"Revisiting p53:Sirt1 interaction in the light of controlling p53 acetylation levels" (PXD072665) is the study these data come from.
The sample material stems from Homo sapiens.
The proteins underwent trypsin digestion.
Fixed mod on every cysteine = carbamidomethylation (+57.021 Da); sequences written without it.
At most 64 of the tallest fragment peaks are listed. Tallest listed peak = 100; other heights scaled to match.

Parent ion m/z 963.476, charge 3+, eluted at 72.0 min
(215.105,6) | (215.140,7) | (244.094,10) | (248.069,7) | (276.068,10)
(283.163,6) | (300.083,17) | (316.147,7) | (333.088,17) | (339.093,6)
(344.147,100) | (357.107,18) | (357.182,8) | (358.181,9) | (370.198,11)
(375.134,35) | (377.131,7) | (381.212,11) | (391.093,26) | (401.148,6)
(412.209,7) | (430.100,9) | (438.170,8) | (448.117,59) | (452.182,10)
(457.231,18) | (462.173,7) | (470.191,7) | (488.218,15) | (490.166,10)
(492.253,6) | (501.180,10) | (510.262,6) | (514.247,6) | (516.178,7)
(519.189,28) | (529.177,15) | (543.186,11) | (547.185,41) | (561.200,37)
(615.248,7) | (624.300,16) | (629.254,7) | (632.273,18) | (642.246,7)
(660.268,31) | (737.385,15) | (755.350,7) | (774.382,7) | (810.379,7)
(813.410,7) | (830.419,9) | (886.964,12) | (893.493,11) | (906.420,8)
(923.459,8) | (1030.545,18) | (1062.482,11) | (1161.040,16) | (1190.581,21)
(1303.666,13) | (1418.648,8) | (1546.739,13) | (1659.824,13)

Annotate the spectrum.
* 215.105 = b2
* 244.094 = GGE internal
* 316.147 = a3
* 333.088 = GDC internal
* 344.147 = b3
* 375.134 = CDV internal
* 381.212 = y3
* 391.093 = DCD internal
* 448.117 = GDCD internal
* 457.231 = b4
* 488.218 = CDVI internal
* 490.166 = DCDV internal
* 492.253 = y4-18
* 510.262 = y4
* 624.300 = y6
* 737.385 = y7
* 830.419 = y14^2
* 886.964 = y15^2
* 893.493 = y8
* 1030.545 = y9
* 1190.581 = y10
* 1303.666 = y11
* 1546.739 = y13
* 1659.824 = y14

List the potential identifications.
1. DVELLGDCDVIINELCHRLGGEYAK, probability 0.99